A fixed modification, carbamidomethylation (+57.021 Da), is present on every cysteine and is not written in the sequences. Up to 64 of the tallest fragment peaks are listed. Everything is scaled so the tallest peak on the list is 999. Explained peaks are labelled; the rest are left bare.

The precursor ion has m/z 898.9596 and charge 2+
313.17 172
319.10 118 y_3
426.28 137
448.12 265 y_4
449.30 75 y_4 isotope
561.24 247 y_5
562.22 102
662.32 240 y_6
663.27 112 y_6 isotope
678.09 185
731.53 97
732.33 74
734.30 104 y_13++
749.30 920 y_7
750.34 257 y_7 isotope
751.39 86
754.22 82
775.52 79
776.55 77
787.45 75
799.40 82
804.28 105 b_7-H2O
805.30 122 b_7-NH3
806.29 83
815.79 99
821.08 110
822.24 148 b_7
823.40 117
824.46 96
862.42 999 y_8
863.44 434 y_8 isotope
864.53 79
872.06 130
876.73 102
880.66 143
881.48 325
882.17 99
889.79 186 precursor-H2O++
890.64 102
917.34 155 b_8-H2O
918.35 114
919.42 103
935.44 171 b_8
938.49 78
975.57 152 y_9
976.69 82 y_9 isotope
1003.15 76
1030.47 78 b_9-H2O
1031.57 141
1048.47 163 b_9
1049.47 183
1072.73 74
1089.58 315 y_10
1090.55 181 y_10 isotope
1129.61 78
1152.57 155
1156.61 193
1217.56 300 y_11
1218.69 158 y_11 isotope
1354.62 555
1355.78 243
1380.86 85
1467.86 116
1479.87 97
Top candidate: ISESYQNILSTIEGSR
Match confidence: near certain
Modified residues: none; Share of listed intensity explained: 55%; Cleavages seen: 10 of 15

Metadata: Sample details: organism: Grouper iridovirus; grouper (host cells); strain: grouper kidney (GK) cell line; material: culture supernatant (secretome); treatment: Grouper iridovirus infection; dose: MOI 0.1; time: 24 hours post infection; extract: 0.1 µm filtered, 3 kDa concentrated supernatant proteins. The protein sample was treated with trypsin for digestion. Spectra from LTQ Orbitrap Velos, fragmentation method CID. The fragment scans are low resolution (about ±0.5 m/z).